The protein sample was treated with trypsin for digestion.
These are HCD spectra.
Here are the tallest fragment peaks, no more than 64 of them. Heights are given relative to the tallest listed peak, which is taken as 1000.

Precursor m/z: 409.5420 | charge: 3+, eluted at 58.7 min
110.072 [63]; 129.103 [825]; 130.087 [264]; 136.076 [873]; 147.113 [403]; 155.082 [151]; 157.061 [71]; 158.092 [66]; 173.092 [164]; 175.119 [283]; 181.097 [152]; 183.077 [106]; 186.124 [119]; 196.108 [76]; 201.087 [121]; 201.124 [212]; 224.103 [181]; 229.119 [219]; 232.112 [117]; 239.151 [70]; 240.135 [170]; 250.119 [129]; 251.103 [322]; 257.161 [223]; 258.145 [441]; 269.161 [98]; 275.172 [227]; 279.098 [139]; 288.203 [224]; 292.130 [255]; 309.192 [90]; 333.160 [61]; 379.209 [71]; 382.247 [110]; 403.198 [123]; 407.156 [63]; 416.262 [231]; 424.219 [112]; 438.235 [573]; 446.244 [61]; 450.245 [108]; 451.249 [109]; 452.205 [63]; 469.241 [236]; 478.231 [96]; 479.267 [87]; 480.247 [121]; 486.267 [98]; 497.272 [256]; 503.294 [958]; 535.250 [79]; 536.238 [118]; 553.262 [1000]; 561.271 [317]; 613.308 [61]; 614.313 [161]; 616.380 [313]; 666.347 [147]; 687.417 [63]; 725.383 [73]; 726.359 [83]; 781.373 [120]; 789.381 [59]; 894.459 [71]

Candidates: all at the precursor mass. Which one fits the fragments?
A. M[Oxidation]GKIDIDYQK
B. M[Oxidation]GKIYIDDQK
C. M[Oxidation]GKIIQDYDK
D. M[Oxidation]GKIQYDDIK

Answer: A
For the b and y ions, the match counts are 11 for A, 6 for B, 5 for C and 5 for D.

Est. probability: 99%
Annotated peaks: 129.103 = y1-H2O; 130.087 = y1-NH3; 136.076 = immonium Y; 147.113 = y1; 257.161 = y2-H2O; 258.145 = y2-NH3; 269.161 = b3-CH4SO; 275.172 = y2; 333.160 = b3; 382.247 = b4-CH4SO; 407.156 = int. DYQ; 438.235 = y3; 446.244 = b4; 497.272 = b5-CH4SO; 535.250 = y4-H2O; 536.238 = y4-NH3; 553.262 = y4; 561.271 = b5; 666.347 = y5; 725.383 = b7-CH4SO; 781.373 = y6; 789.381 = b7; 894.459 = y7